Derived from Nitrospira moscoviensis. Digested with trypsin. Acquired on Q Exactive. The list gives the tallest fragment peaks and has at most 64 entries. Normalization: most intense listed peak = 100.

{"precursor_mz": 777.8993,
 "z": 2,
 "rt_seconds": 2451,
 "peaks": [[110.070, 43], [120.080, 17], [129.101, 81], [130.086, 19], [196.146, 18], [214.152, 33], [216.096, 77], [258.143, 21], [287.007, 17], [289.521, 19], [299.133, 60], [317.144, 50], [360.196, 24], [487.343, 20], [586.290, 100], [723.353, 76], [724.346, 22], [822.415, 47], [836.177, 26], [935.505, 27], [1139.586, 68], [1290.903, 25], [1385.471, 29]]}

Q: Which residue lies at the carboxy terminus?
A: Arginine (R).

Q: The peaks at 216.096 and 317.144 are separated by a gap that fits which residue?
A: The match is threonine (T): gap 101.048, residue mass 101.048.

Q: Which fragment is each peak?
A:
imm(H): 110.070
imm(F): 120.080
b2: 216.096
int TVG: 258.143
b3-H2O: 299.133
b3: 317.144
y3: 360.196
y5: 586.290
y6: 723.353
y7: 822.415
y8: 935.505
y10: 1139.586

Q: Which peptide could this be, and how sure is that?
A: TNTVGFIVHPEANR
Posterior probability: 99%
Other possibilities: -